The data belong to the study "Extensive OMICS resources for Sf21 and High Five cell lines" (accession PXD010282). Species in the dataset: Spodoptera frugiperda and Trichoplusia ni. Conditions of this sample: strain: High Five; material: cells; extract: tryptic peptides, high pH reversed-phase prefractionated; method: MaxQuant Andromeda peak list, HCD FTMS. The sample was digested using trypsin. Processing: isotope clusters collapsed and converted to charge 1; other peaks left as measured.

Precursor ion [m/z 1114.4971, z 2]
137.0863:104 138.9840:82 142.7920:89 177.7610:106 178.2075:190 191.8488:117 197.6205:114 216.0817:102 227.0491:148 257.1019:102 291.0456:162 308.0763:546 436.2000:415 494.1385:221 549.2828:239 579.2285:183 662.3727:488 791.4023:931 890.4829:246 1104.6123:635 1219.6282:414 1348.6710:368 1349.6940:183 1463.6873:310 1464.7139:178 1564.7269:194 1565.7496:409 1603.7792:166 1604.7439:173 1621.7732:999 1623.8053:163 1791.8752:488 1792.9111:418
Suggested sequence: C[+57.0215]M[+15.9949]EGLGTDEDTLVEILC[+57.0215]TR
Match confidence: 99%
Could also be: none close
Modified residues: carbamidomethylation on C1, oxidation on M2 and carbamidomethylation on C17
Explained intensity: 71%
Bond coverage: 14 of 18
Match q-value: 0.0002
Protein match: Annexin (LOC113501989, A0A7E5WFF1)
Residues: 99-117
Neutral mass: 2226.980 Da
Identified fragments: 308.0763 (b2), 436.2000 (y3), 494.1385 (b4), 549.2828 (y4), 662.3727 (y5), 791.4023 (y6), 890.4829 (y7), 1104.6123 (y9), 1219.6282 (y10), 1348.6710 (y11), 1463.6873 (y12), 1564.7269 (y13), 1603.7792 (y14-H2O), 1604.7439 (y14-NH3), 1621.7732 (y14), 1791.8752 (y16)